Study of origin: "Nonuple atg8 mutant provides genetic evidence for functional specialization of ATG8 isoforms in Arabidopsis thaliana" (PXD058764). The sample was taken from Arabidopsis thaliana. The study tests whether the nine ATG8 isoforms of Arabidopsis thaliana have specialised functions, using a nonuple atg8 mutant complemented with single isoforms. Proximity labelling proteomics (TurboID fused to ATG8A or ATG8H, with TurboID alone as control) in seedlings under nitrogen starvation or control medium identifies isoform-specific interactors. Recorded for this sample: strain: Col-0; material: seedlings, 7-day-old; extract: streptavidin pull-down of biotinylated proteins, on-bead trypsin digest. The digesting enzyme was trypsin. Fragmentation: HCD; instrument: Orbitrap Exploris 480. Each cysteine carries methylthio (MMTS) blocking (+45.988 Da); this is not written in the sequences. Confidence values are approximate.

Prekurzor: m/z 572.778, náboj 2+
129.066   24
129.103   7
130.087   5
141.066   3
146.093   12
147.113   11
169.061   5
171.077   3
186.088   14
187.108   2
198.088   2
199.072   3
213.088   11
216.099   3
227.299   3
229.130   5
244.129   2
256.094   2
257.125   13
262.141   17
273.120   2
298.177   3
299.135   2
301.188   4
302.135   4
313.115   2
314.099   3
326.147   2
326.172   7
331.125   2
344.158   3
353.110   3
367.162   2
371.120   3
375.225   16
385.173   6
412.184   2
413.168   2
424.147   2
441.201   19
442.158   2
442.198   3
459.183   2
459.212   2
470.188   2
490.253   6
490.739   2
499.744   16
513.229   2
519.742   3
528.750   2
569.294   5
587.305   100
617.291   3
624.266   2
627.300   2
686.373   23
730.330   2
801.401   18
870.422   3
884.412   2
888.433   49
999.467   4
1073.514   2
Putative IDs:
#1 AGQSDVPDIDK [confident]
Elemental formula: C47H77N13O20
Bonds covered: 10 of 10
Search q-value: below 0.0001
Stretches of unproven order: none
Peak assignments:
129.066   24 b2
129.103   7 y1-H2O
130.087   5 y1-NH3
141.066   3 unassigned
146.093   12 unassigned
147.113   11 y1
169.061   5 unassigned
171.077   3 unassigned
186.088   14 int(GQ)
187.108   2 unassigned
198.088   2 int(QS-H2O)
199.072   3 unassigned
213.088   11 int(PD)
216.099   3 int(QS)
227.299   3 unassigned
229.130   5 a3
244.129   2 y2-H2O
256.094   2 unassigned
257.125   13 b3
262.141   17 y2
273.120   2 int(GQS)
298.177   3 unassigned
299.135   2 unassigned
301.188   4 unassigned
302.135   4 int(SDV)
313.115   2 int(QSD-H2O)
314.099   3 unassigned
326.147   2 b4-H2O
326.172   7 int(PDI)
331.125   2 int(QSD)
344.158   3 b4
353.110   3 unassigned
367.162   2 unassigned
371.120   3 unassigned
375.225   16 y3
385.173   6 unassigned
412.184   2 unassigned
413.168   2 unassigned
424.147   2 unassigned
441.201   19 int(PDID)
442.158   2 b5-NH3
442.198   3 unassigned
459.183   2 b5
459.212   2 unassigned
470.188   2 unassigned
490.253   6 y4
490.739   2 unassigned
499.744   16 y9-H2O 2+
513.229   2 unassigned
519.742   3 unassigned
528.750   2 y10-NH3 2+
569.294   5 y5-H2O
587.305   100 y5
617.291   3 unassigned
624.266   2 unassigned
627.300   2 unassigned
686.373   23 y6
730.330   2 unassigned
801.401   18 y7
870.422   3 y8-H2O
884.412   2 unassigned
888.433   49 y8
999.467   4 y9-NH3
1073.514   2 y10